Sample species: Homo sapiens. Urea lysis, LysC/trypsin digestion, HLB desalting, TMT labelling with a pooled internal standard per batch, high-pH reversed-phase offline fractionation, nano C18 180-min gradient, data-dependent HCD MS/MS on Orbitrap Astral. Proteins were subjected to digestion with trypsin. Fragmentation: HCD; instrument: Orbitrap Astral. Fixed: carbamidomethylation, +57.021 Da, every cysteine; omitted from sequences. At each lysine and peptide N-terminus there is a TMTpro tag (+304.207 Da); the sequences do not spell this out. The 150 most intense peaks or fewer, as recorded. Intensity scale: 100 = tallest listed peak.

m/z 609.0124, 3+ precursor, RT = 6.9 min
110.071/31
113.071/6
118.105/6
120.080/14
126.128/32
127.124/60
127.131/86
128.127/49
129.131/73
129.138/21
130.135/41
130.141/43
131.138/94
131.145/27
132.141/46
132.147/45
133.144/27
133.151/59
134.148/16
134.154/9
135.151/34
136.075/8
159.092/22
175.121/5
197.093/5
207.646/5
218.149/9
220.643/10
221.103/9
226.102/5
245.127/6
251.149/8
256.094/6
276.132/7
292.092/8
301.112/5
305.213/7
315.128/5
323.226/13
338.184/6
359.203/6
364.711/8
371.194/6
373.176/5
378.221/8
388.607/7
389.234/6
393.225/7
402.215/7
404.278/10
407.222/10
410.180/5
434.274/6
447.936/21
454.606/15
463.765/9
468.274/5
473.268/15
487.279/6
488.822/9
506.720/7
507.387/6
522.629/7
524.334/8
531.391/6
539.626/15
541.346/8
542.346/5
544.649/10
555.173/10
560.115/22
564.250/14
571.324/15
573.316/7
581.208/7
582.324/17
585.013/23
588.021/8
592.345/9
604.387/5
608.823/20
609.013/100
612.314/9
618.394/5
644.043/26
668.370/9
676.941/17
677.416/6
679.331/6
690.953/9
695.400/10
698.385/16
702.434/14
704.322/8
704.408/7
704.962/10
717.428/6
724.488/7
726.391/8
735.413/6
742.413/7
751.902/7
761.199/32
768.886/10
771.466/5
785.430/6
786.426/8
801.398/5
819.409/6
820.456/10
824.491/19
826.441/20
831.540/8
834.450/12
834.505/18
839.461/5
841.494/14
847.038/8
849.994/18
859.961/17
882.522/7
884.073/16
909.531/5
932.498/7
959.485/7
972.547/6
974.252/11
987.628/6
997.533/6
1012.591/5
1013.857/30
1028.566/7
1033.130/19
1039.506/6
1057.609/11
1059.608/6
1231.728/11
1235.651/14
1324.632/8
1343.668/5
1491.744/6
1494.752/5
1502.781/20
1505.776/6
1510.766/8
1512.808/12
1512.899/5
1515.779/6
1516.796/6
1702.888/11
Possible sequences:
- LHEEIDRVIGPSR, 85%
Calculated mass: 1824.0178 Da
Error: -1.3 ppm
Bond coverage: 5 of 12
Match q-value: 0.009
Protein: Cytochrome P450 2E1 (CYP2E1, P05181)
Protein's organism: Homo sapiens
Order not shown by the fragments: L1-E3, D6-G10, P11-S12
Peaks accounted for: 609.01 -> precursor+++, 131.14 -> reporter ion, 127.13 -> reporter ion, 129.13 -> reporter ion, 127.12 -> reporter ion, 133.15 -> reporter ion, 128.13 -> reporter ion, 132.14 -> reporter ion, 132.15 -> reporter ion, 130.14 -> reporter ion, 130.14 -> reporter ion, 135.15 -> reporter ion, 126.13 -> reporter ion, 110.07 -> immonium H, 133.14 -> reporter ion, 131.15 -> reporter ion, 129.14 -> reporter ion, 134.15 -> reporter ion, 571.32 -> y10++, 407.22 -> b4++, 463.77 -> b5++, 134.15 -> reporter ion, 305.21 -> cleaved tag, 245.13 -> y2-NH3+, 359.20 -> y3+, 1012.59 -> y9+, 175.12 -> y1+